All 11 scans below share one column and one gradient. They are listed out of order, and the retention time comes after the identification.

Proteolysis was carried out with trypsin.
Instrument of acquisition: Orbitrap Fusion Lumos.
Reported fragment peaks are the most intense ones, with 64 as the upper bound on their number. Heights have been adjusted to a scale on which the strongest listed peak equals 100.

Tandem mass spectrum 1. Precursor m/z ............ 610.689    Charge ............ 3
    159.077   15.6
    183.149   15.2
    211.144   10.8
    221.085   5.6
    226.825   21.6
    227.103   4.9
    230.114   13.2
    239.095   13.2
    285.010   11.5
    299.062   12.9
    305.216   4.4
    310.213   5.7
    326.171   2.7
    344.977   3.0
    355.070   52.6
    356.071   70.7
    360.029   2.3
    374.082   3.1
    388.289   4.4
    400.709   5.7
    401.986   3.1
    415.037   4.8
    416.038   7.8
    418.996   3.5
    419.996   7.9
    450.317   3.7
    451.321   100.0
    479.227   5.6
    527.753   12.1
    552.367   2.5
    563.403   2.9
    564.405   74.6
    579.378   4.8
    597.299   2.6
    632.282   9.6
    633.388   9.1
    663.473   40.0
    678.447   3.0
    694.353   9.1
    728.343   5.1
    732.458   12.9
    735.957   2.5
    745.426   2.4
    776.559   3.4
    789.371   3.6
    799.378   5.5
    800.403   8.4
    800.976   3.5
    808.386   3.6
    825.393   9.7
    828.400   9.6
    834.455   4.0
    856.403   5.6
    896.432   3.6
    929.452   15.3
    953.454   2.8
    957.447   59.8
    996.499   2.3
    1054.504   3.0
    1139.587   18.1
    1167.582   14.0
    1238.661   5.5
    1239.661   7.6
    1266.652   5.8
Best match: TGAMDRPVEPIVIK[TMTpro]
Estimated confidence: 99%
Fragment assignments:
451.321	y1 +K[TMTpro]
564.405	y2 +I
663.473	y3 +V
776.559	y4 +I
800.976	y11(2+)
159.077	b2 +TG
230.114	b3 +A
632.282	b6 +MDR
828.400	b8 +PV
957.447	b9 +E
479.227	b9(2+)
1054.504	b10 +P
527.753	b10(2+)
1167.582	b11 +I
1266.652	b12 +V
929.452	a9
1139.587	a11
1238.661	a12
183.149	int PI-CO
211.144	int PI
227.103	int EP
310.213	int PIV
326.171	int PVE
305.216	tag ion
1239.661	a12+i
tR = 61.2 min

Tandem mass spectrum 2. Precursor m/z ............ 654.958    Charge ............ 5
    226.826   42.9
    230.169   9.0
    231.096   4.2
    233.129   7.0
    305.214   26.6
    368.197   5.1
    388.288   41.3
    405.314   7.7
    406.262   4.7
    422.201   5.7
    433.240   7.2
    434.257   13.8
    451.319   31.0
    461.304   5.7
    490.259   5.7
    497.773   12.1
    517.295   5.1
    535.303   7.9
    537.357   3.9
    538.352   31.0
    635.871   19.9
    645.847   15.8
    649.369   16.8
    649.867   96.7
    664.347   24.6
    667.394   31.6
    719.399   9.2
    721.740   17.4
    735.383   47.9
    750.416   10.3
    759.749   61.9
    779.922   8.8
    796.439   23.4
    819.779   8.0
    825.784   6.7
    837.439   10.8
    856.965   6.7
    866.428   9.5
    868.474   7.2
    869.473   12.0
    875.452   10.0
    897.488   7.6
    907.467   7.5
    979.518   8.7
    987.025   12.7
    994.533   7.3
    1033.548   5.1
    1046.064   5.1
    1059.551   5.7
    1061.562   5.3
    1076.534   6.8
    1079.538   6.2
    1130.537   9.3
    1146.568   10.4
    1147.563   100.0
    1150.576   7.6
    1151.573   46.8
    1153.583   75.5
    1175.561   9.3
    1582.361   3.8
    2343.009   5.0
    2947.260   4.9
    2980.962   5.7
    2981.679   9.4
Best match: [TMTpro]-ETEAMK[TMTpro]PYN[Deamidated]GK[TMTpro]NPTEESK[TMTpro]
Estimated confidence: 95%
Fragment assignments:
451.319	y1 +K[TMTpro]
538.352	y2 +S
667.394	y3 +E
796.439	y4 +E
897.488	y5 +T
994.533	y6 +P
497.773	y6(2+)
856.965	y10(2+)
987.025	y12(2+) +PY
434.257	b1 +[TMTpro]-E
535.303	b2 +T
664.347	b3 +E
735.383	b4 +A
866.428	b5 +M
649.867	b6(2+) +K[TMTpro]
779.922	b8(2+) +PY
837.439	b9(2+) +N[Deamidated]
721.740	b11(3+) +GK[TMTpro]
759.749	b12(3+) +N
825.784	b14(3+) +PT
517.295	b2-H2O
406.262	a1
231.096	int TE
719.399	int N[Deamidated]GK[TMTpro]N
979.518	int PYN[Deamidated]GK[TMTpro]N
305.214	tag ion
tR = 51.8 min

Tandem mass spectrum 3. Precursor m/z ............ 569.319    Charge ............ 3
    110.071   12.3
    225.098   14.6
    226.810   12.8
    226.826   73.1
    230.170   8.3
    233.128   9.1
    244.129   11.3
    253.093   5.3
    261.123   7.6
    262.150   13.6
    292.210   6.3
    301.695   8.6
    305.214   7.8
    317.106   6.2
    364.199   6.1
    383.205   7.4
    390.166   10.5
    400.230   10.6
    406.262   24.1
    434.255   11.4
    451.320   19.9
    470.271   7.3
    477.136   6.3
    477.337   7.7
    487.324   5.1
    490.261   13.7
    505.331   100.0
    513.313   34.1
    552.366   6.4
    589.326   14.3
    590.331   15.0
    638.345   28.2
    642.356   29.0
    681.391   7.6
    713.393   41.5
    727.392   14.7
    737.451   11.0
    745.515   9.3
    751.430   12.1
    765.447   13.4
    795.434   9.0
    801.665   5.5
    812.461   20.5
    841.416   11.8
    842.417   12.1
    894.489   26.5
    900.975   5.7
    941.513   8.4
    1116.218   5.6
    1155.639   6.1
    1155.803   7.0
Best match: [TMTpro]-TVPYEVAEIRPQ
Estimated confidence: 99%
Fragment assignments:
244.129	y2 +PQ
400.230	y3 +R
513.313	y4 +I
642.356	y5 +E
713.393	y6 +A
812.461	y7 +V
941.513	y8 +E
406.262	b1 +[TMTpro]-T
505.331	b2 +V
765.447	b4 +PY
894.489	b5 +E
383.205	y3-NH3
795.434	y7-NH3
487.324	b2-H2O
477.337	a2
737.451	a4
233.128	int PY-CO
261.123	int PY
390.166	int PYE
470.271	int AEIR
305.214	tag ion
tR = 65.5 min

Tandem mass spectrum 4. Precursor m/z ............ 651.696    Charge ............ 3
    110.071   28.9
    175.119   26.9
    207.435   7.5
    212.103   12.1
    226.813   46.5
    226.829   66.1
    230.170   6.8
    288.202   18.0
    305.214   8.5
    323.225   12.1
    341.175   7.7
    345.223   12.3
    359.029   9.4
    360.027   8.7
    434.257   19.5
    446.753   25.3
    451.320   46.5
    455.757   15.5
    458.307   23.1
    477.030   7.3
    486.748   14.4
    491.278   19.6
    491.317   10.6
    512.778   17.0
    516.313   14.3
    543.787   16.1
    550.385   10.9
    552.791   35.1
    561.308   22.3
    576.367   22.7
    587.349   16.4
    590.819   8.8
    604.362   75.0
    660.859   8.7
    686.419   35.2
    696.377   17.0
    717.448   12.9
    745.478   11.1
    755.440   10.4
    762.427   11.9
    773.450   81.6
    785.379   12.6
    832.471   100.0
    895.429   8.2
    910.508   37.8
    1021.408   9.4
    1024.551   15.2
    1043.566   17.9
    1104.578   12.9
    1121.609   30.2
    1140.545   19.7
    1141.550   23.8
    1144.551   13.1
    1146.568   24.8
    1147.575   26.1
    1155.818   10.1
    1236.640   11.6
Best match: [TMTpro]-EGLIDPNHSVQ[Deamidated]IGIR
Estimated confidence: 99%
Fragment assignments:
175.119	y1 +R
288.202	y2 +I
345.223	y3 +G
458.307	y4 +I
587.349	y5 +Q[Deamidated]
686.419	y6 +V
773.450	y7 +S
910.508	y8 +H
455.757	y8(2+)
1024.551	y9 +N
512.778	y9(2+)
1121.609	y10 +P
561.308	y10(2+)
1236.640	y11 +D
434.257	b1 +[TMTpro]-E
491.278	b2 +G
604.362	b3 +L
717.448	b4 +I
832.471	b5 +D
1043.566	b7 +PN
590.819	b8(2+) +H
755.440	y7-H2O
446.753	y8-H2O(2+)
1104.578	y10-NH3
552.791	y10-NH3(2+)
576.367	a3
212.103	int PN
110.071	immonium H
305.214	tag ion
tR = 66.3 min

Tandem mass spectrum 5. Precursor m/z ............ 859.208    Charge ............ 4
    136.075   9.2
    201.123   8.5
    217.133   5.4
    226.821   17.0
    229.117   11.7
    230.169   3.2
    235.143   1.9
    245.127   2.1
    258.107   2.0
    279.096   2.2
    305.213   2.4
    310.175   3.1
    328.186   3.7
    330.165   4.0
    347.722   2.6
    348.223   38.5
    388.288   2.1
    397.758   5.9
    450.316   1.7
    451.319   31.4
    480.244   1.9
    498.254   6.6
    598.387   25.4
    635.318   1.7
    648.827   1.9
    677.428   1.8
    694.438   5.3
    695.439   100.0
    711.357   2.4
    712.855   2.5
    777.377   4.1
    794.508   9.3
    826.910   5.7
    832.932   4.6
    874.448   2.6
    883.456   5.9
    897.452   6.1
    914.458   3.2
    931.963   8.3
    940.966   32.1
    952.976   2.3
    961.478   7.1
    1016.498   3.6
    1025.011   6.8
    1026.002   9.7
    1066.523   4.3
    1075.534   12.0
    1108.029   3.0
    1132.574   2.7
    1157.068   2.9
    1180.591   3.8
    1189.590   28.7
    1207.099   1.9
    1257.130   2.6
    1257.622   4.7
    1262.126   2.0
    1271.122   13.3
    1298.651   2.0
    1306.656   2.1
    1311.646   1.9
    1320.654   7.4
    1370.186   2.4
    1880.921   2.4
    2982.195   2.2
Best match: EVVEQEYRDQGK[TMTpro]DPATLDYVVPFK[TMTpro]
Estimated confidence: 99%
Fragment assignments:
451.319	y1 +K[TMTpro]
598.387	y2 +F
695.439	y3 +P
348.223	y3(2+)
794.508	y4 +V
397.758	y4(2+)
229.117	b2 +EV
328.186	b3 +V
883.456	b12(2+)
1880.921	b13 +D
940.966	b13(2+)
1025.011	b15(2+) +PA
1075.534	b16(2+) +T
1189.590	b18(2+) +LD
1271.122	b19(2+) +Y
1320.654	b20(2+) +V
1370.186	b21(2+) +V
677.428	y3-H2O
310.175	b3-H2O
874.448	b12-H2O(2+)
931.963	b13-H2O(2+)
1016.498	b15-NH3(2+)
1066.523	b16-H2O(2+)
1180.591	b18-H2O(2+)
1262.126	b19-H2O(2+)
1311.646	b20-H2O(2+)
201.123	a2
217.133	int PF-CO
245.127	int PF
258.107	int EQ
279.096	int DY
330.165	int TLD
498.254	int PATLD
136.075	immonium Y
305.213	tag ion
tR = 74.3 min

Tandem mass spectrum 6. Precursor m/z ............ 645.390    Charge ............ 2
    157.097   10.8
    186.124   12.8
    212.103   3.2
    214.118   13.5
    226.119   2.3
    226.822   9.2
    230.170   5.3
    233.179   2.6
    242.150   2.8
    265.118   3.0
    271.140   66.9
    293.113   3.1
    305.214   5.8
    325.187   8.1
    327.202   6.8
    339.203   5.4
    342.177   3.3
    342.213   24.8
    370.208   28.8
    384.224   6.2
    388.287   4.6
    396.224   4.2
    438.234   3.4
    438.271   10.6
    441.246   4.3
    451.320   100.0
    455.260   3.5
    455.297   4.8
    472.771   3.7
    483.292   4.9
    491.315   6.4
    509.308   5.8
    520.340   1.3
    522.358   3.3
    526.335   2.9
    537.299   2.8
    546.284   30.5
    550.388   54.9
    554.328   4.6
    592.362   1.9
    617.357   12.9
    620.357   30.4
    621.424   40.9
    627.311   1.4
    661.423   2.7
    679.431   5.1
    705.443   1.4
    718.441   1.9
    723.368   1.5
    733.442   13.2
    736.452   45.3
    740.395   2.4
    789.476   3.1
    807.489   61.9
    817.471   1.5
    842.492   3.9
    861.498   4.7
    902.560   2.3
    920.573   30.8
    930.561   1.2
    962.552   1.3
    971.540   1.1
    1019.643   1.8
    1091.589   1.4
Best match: GVNVLADAVK[TMTpro]
Estimated confidence: 99%
Fragment assignments:
451.320	y1 +K[TMTpro]
550.388	y2 +V
621.424	y3 +A
736.452	y4 +D
807.489	y5 +A
920.573	y6 +L
1019.643	y7 +V
157.097	b2 +GV
271.140	b3 +N
370.208	b4 +V
483.292	b5 +L
554.328	b6 +A
740.395	b8 +DA
718.441	y4-H2O
789.476	y5-H2O
902.560	y6-H2O
537.299	b6-NH3
723.368	b8-NH3
342.213	a4
455.297	a5
526.335	a6
186.124	int VN-CO
214.118	int VN
327.202	int NVL
305.214	tag ion
tR = 62.7 min

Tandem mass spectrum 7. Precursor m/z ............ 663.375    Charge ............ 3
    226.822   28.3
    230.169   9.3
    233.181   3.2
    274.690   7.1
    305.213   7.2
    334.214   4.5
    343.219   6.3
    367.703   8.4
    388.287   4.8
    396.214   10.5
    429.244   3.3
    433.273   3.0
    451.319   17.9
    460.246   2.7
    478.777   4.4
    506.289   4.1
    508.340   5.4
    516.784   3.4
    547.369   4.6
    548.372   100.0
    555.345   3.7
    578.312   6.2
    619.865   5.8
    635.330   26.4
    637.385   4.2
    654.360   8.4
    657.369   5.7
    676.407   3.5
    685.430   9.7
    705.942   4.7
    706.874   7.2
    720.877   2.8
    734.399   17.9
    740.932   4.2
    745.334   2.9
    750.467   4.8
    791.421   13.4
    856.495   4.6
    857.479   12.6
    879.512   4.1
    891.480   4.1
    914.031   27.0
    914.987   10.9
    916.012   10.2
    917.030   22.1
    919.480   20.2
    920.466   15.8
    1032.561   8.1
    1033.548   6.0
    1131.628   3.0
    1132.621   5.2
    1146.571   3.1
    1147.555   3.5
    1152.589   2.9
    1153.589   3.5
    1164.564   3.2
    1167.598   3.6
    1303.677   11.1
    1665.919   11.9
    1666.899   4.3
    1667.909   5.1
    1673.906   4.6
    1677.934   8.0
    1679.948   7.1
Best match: [TMTpro]-GGSEVGQLVGN[Deamidated]HPK[TMTpro]
Estimated confidence: 98%
Fragment assignments:
451.319	y1 +K[TMTpro]
548.372	y2 +P
274.690	y2(2+)
685.430	y3 +H
343.219	y3(2+)
857.479	y5 +GN[Deamidated]
429.244	y5(2+)
478.777	y6(2+) +V
506.289	b3 +[TMTpro]-GGS
635.330	b4 +E
734.399	b5 +V
791.421	b6 +G
919.480	b7 +Q
1032.561	b8 +L
1131.628	b9 +V
1303.677	b11 +GN[Deamidated]
720.877	b12(2+) +H
891.480	a7
657.369	precursor-H2O(3+)
305.213	tag ion
tR = 53.0 min

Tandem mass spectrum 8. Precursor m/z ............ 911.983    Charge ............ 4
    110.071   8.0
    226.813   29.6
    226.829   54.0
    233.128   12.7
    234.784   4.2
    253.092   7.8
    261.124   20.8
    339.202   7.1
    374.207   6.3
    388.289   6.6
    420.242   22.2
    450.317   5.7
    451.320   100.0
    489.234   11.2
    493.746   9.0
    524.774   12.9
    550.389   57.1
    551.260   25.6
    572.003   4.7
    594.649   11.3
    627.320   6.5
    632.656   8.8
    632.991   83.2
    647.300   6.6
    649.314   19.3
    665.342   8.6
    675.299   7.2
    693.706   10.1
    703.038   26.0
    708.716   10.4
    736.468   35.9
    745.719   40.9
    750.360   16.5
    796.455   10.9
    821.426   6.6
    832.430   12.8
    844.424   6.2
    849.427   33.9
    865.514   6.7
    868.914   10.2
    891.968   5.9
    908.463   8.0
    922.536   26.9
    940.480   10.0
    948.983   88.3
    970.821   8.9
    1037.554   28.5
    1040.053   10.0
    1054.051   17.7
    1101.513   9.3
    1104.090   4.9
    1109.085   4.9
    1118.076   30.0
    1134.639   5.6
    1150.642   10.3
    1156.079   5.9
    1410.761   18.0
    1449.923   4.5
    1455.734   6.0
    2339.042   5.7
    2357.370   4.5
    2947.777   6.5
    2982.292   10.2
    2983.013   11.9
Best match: [TMTpro]-N[Deamidated]NDTVHDFTK[TMTpro]DPIQPYIDGEWVK[TMTpro]
Estimated confidence: 98%
Fragment assignments:
451.320	y1 +K[TMTpro]
550.389	y2 +V
736.468	y3 +W
865.514	y4 +E
922.536	y5 +G
1037.554	y6 +D
1150.642	y7 +I
1410.761	y9 +PY
420.242	b1 +[TMTpro]-N[Deamidated]
649.314	b3 +ND
750.360	b4 +T
849.427	b5 +V
493.746	b6(2+) +H
1101.513	b7 +D
551.260	b7(2+)
594.649	b10(3+) +FTK[TMTpro]
948.983	b11(2+) +D
632.991	b11(3+)
665.342	b12(3+) +P
1054.051	b13(2+) +I
703.038	b13(3+)
1118.076	b14(2+) +Q
745.719	b14(3+)
832.430	b16(3+) +PY
908.463	b18(3+) +ID
1109.085	b14-H2O(2+)
233.128	int PY-CO
253.092	int HD
261.124	int PY
339.202	int PIQ
374.207	int PYI
489.234	int PYID
675.299	int PYIDGE
796.455	int DFTK[TMTpro]
110.071	immonium H
tR = 81.9 min

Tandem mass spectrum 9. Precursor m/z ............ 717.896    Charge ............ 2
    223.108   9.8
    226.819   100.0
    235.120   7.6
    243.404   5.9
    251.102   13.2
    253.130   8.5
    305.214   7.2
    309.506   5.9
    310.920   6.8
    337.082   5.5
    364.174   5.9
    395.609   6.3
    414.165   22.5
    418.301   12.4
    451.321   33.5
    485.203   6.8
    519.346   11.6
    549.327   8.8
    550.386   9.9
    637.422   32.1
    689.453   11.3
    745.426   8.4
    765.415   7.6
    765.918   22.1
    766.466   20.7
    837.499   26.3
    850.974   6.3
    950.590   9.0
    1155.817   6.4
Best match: SYYALAESVK[TMTpro]
Estimated confidence: 99%
Fragment assignments:
451.321	y1 +K[TMTpro]
550.386	y2 +V
637.422	y3 +S
766.466	y4 +E
837.499	y5 +A
950.590	y6 +L
251.102	b2 +SY
414.165	b3 +Y
485.203	b4 +A
223.108	a2
305.214	tag ion
tR = 61.5 min

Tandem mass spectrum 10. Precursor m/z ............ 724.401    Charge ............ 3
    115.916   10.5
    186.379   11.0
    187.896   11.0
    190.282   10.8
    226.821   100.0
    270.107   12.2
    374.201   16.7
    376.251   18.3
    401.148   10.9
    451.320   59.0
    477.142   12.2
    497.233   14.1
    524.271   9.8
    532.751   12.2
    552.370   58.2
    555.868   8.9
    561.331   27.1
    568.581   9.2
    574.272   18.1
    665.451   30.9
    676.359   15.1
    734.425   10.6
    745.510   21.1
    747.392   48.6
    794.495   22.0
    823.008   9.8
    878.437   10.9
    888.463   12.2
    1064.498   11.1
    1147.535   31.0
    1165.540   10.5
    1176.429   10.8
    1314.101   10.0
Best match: [TMTpro]-AGQN[Deamidated]AMDATVLEITK[TMTpro]
Estimated confidence: 98%
Fragment assignments:
451.320	y1 +K[TMTpro]
552.370	y2 +T
665.451	y3 +I
794.495	y4 +E
376.251	b1 +[TMTpro]-A
561.331	b3 +GQ
676.359	b4 +N[Deamidated]
747.392	b5 +A
878.437	b6 +M
1064.498	b8 +DA
1165.540	b9 +T
1147.535	b9-H2O
tR = 78.5 min

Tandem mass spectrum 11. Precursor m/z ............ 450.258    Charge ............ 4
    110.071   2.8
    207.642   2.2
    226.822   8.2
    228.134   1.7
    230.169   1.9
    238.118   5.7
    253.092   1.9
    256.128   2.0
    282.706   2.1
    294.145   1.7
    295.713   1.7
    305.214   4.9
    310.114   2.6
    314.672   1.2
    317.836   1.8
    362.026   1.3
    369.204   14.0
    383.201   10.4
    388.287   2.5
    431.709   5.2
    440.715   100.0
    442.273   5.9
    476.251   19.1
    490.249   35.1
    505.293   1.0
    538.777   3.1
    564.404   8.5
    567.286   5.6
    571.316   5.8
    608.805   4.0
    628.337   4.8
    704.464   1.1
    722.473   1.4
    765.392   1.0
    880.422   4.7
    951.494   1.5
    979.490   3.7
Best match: [TMTpro]-HEGHDVPGTLK[TMTpro]
Estimated confidence: 99%
Fragment assignments:
564.404	y2 +LK[TMTpro]
282.706	y2(2+)
722.473	y4 +GT
442.273	b1 +[TMTpro]-H
571.316	b2 +E
628.337	b3 +G
314.672	b3(2+)
765.392	b4 +H
383.201	b4(2+)
880.422	b5 +D
440.715	b5(2+)
294.145	b5(3+)
979.490	b6 +V
490.249	b6(2+)
538.777	b7(2+) +P
567.286	b8(2+) +G
704.464	y4-H2O
431.709	b5-H2O(2+)
608.805	b9-H2O(2+)
951.494	a6
238.118	int PGT-H2O
253.092	int HD
256.128	int PGT
310.114	int GHD
110.071	immonium H
305.214	tag ion
tR = 39.5 min